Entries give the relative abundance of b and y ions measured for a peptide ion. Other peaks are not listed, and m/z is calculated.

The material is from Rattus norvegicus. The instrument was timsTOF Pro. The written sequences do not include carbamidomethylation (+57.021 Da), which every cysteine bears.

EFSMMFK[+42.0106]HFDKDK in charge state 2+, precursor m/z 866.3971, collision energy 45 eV
262.140 = 0.28 <y2>
277.118 = 0.28 <b2>
364.150 = 0.36 <b3>
390.235 = 0.21 <y3>
495.191 = 0.29 <b4>
505.262 = 0.23 <y4>
626.231 = 0.23 <b5>
652.330 = 0.36 <y5>
773.300 = 0.40 <b6>
789.389 = 1.00 <y6>
943.405 = 0.16 <b7>
959.495 = 0.18 <y7>
1080.464 = 0.20 <b8>
1106.563 = 0.31 <y8>
1237.603 = 0.05 <y9>
1342.559 = 0.25 <b10>
1368.644 = 0.10 <y10>
1455.676 = 0.14 <y11>
1470.654 = 0.26 <b11>

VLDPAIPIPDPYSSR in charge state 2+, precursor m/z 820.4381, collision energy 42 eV
328.187 = 0.14 <b3>
425.239 = 0.06 <b4>
496.277 = 1.00 <b5>
512.246 = 0.11 <y4>
609.299 = 0.22 <y5>
609.361 = 0.50 <b6>
706.413 = 0.32 <b7>
819.497 = 0.15 <b8>
821.379 = 0.18 <y7>
934.463 = 0.11 <y8>
1031.516 = 0.91 <y9>
1144.600 = 0.16 <y10>

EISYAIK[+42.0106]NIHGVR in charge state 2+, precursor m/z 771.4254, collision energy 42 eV
243.134 = 0.38 <b2>
274.187 = 0.43 <y2>
330.166 = 0.31 <b3>
331.209 = 0.61 <y3>
468.268 = 0.88 <y4>
493.229 = 0.24 <b4>
564.266 = 0.98 <b5>
581.352 = 0.69 <y5>
677.350 = 0.32 <b6>
695.395 = 1.00 <y6>
847.456 = 0.06 <b7>
865.500 = 0.83 <y7>
961.499 = 0.27 <b8>
978.584 = 0.46 <y8>
1049.621 = 0.83 <y9>
1074.583 = 0.24 <b9>
1212.685 = 0.55 <y10>
1299.717 = 0.32 <y11>
1367.732 = 0.13 <b12>

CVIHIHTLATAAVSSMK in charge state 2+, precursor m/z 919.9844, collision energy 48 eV
260.106 = 0.66 <b2>
373.190 = 0.45 <b3>
452.217 = 0.65 <y4>
510.249 = 1.00 <b4>
551.286 = 0.93 <y5>
622.323 = 0.62 <y6>
623.333 = 0.58 <b5>
693.360 = 0.57 <y7>
760.392 = 0.67 <b6>
794.408 = 0.43 <y8>
865.445 = 0.61 <y9>
978.529 = 0.61 <y10>
1045.561 = 0.44 <b9>
1079.577 = 0.21 <y11>
1216.635 = 0.63 <y12>
1217.646 = 0.22 <b11>
1288.683 = 0.42 <b12>
1329.719 = 0.39 <y13>
1387.751 = 0.62 <b13>
1579.862 = 0.36 <y15>

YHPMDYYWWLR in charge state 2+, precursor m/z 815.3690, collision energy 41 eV
288.203 = 0.22 <y2>
301.130 = 1.00 <b2>
474.282 = 0.07 <y3>
660.362 = 0.08 <y4>
807.313 = 0.27 <b6>
823.425 = 0.20 <y5>
970.376 = 0.03 <b7>
986.488 = 0.17 <y6>
1101.515 = 0.15 <y7>
1232.556 = 0.15 <y8>
1329.609 = 0.27 <y9>

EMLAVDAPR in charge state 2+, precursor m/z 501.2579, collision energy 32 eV
261.090 = 0.29 <b2>
343.209 = 0.49 <y3>
374.174 = 0.23 <b3>
458.236 = 0.29 <y4>
557.304 = 0.61 <y5>
628.341 = 0.67 <y6>
741.425 = 1.00 <y7>

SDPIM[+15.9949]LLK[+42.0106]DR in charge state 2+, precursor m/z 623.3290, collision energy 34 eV
290.146 = 0.25 <y2>
300.119 = 0.53 <b3>
413.203 = 0.30 <b4>
460.251 = 0.64 <y3>
560.238 = 0.33 <b5>
573.336 = 0.49 <y4>
673.323 = 0.32 <b6>
686.420 = 0.85 <y5>
786.407 = 0.27 <b7>
833.455 = 1.00 <y6>
946.539 = 0.21 <y7>
1043.592 = 0.18 <y8>

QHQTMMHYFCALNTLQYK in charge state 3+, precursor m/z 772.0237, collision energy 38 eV
266.125 = 0.89 <b2>
310.176 = 0.57 <y2>
394.183 = 0.35 <b3>
438.235 = 0.37 <y3>
447.689 = 0.51 <b7 2+>
529.221 = 0.73 <b8 2+>
551.319 = 0.42 <y4>
652.366 = 0.29 <y5>
718.289 = 0.57 <b11 2+>
757.312 = 0.57 <b6>
766.409 = 0.74 <y6>
779.380 = 1.00 <y12 2+>
831.852 = 0.71 <b13 2+>
879.493 = 0.46 <y7>
950.531 = 0.18 <y8>
960.944 = 0.18 <y15 2+>
1024.973 = 0.74 <y16 2+>
1110.561 = 0.49 <y9>
1257.630 = 0.23 <y10>

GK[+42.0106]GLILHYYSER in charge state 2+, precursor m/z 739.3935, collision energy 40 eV
228.134 = 1.00 <b2>
285.156 = 0.63 <b3>
391.194 = 0.48 <y3>
398.240 = 0.58 <b4>
511.324 = 0.20 <b5>
554.257 = 0.80 <y4>
624.408 = 0.33 <b6>
717.320 = 0.42 <y5>
761.467 = 0.71 <b7>
854.379 = 0.84 <y6>
967.463 = 0.81 <y7>
1080.547 = 0.50 <y8>
1174.625 = 0.24 <b10>
1193.631 = 0.44 <y9>
1250.653 = 0.55 <y10>

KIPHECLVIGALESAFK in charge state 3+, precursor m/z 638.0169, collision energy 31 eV
242.186 = 0.22 <b2>
383.189 = 0.96 <b6 2+>
439.731 = 0.91 <b7 2+>
452.250 = 0.51 <y4>
468.263 = 0.51 <y9 2+>
476.298 = 0.31 <b4>
489.266 = 0.70 <b8 2+>
545.807 = 0.05 <b9 2+>
574.318 = 0.48 <b10 2+>
581.293 = 0.34 <y5>
609.837 = 0.30 <b11 2+>
654.355 = 0.64 <y12 2+>
666.379 = 0.09 <b12 2+>
694.377 = 0.27 <y6>
730.900 = 0.41 <b13 2+>
765.414 = 0.55 <y7>
822.436 = 1.00 <y8>
835.932 = 0.39 <y15 2+>
878.455 = 0.04 <b7>
892.474 = 0.32 <y16 2+>
935.520 = 0.43 <y9>
977.524 = 0.39 <b8>
1034.588 = 0.24 <y10>
1090.608 = 0.23 <b9>
1147.629 = 0.18 <b10>

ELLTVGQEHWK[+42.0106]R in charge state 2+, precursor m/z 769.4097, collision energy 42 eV
243.134 = 0.77 <b2>
345.224 = 0.27 <y2>
356.218 = 0.52 <b3>
457.266 = 0.28 <b4>
531.304 = 0.95 <y3>
556.334 = 0.17 <b5>
613.356 = 0.31 <b6>
668.363 = 1.00 <y4>
741.414 = 0.21 <b7>
797.405 = 0.32 <y5>
870.457 = 0.16 <b8>
925.464 = 0.42 <y6>
982.485 = 0.78 <y7>
1007.516 = 0.47 <b9>
1081.554 = 0.60 <y8>
1182.601 = 0.31 <y9>
1295.686 = 0.26 <y10>
1363.700 = 0.33 <b11>

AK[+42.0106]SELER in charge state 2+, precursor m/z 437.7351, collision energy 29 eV
304.162 = 0.12 <y2>
329.182 = 0.13 <b3>
417.246 = 0.27 <y3>
458.225 = 0.08 <b4>
546.288 = 1.00 <y4>
571.309 = 0.05 <b5>
633.320 = 0.01 <y5>
700.351 = 0.06 <b6>
803.426 = 0.24 <y6>

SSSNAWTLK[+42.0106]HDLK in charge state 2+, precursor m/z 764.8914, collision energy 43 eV
260.197 = 0.96 <y2>
375.224 = 0.56 <y3>
447.183 = 0.66 <b5>
512.283 = 0.73 <y4>
633.263 = 0.50 <b6>
682.388 = 0.78 <y5>
734.310 = 0.32 <b7>
795.472 = 1.00 <y6>
847.394 = 0.71 <b8>
896.520 = 0.73 <y7>
1082.599 = 0.32 <y8>
1153.636 = 0.63 <y9>
1154.559 = 0.41 <b10>
1267.679 = 0.34 <y10>
1269.586 = 0.32 <b11>
1382.670 = 0.08 <b12>

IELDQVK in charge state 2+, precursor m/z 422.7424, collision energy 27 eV
243.134 = 0.22 <b2>
246.181 = 0.25 <y2>
374.240 = 0.27 <y3>
489.267 = 0.40 <y4>
599.304 = 0.19 <b5>
602.351 = 1.00 <y5>
731.393 = 0.56 <y6>